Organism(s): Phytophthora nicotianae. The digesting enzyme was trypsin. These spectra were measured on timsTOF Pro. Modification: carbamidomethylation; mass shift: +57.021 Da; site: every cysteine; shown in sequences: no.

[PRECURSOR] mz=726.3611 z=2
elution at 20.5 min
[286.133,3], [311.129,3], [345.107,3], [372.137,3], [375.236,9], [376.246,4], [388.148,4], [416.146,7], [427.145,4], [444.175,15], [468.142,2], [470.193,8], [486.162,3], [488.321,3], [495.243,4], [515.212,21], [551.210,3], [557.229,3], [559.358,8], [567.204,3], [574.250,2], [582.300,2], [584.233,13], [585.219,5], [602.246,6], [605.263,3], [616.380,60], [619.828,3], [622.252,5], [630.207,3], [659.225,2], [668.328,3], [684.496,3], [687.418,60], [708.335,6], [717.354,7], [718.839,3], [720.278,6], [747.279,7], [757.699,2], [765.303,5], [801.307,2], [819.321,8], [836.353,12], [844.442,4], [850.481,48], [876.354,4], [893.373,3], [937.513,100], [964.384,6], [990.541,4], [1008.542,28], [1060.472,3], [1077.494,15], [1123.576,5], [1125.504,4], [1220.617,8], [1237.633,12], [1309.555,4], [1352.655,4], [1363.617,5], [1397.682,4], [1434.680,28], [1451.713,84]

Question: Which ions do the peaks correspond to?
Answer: internal DND 345.11; y3 375.24; internal NDAS 388.15; internal DNDA 416.15; b4-NH3 427.15; b4 444.18; y4 488.32; b5 515.21; y5 559.36; a6 574.25; b6-H2O 584.23; b6-NH3 585.22; b6 602.25; y6 616.38; y7 687.42; precursor-H2O^2 717.35; b7 765.30; b8-NH3 819.32; b8 836.35; y8 850.48; b9 893.37; y9 937.51; y10-H2O 990.54; y10 1008.54; b11-NH3 1060.47; b11 1077.49; y11 1123.58; y12 1237.63; y13 1352.66; precursor 1451.71

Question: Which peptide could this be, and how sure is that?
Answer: VDNDASYAGAIVTR
Certainty: 99%
Other contenders: none

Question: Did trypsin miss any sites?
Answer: There are none.